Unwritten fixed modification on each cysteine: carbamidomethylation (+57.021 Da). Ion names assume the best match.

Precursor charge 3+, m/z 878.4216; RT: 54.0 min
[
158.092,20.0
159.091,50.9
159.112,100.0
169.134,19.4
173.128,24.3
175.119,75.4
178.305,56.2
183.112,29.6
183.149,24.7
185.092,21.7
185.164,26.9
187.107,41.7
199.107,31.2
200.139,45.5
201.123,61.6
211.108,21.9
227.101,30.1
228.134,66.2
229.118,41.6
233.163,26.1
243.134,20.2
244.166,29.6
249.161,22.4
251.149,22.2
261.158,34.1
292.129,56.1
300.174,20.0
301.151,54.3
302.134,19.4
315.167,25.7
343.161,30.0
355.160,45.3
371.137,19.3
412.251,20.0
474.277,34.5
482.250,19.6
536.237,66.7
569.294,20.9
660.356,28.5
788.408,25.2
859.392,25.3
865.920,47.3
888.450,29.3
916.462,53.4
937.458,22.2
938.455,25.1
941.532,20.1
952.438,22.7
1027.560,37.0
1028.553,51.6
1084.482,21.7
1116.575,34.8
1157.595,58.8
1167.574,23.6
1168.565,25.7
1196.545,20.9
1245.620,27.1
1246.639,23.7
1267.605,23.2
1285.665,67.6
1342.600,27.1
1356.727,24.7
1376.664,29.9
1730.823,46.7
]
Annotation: -
Putative peptide: unknown
Measured neutral mass: 2632.243 Da

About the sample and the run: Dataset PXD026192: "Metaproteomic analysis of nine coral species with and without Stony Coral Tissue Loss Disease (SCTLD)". Sample conditions: organism: Dichocoenia stokesii; material: coral nubbin (tissue with skeleton). Proteolytic enzyme: trypsin. The mass spectrometer was Orbitrap Fusion Lumos.